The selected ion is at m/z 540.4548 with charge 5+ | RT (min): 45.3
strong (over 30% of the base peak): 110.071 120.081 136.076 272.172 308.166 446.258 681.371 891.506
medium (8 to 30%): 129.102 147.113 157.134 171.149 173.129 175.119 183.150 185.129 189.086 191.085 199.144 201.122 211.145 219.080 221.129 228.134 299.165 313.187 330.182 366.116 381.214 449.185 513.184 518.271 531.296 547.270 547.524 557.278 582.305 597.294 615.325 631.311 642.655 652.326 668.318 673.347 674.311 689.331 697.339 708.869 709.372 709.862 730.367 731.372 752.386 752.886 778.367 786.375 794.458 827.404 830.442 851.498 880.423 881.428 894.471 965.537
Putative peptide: M[Oxidation]AM[Oxidation]FPYSAVHIDPEIHPDPHSFK
Chance of being right: 90%
Formula: C123H176N30O35S2
Calculated monoisotopic mass: 2697.2356 Da
Precursor error: +0.8 ppm
Bonds covered: 10 of 22
Observed mass: 2697.238 Da
Interpreted peaks:
| m/z | ion |
|---|---|
| 308.166 | y5++ |
| 110.071 | imm(H) |
| 136.076 | imm(Y) |
| 120.081 | imm(F) |
| 642.655 | y17+++ |
| 615.325 | y5 |
| 827.404 | y7 |
| 513.184 | b4 |
| 219.080 | b2 |
| 366.116 | b3 |
| 147.113 | y1 |
| 652.326 | y11++ |
| 191.085 | a2 |
| 129.102 | y1-H2O |
| 449.185 | b4-CH4SO |
| 381.214 | y3 |
| 518.271 | y4 |

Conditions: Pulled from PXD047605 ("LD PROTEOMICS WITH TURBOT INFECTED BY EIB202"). The biological source of the sample is Scophthalmus maximus. Experimental condition: material: liver lipid droplets; time: 48 hours post-injection; treatment: PBS injection (control). The sample was digested using trypsin. Instrument: Q Exactive HF (fragmentation by HCD).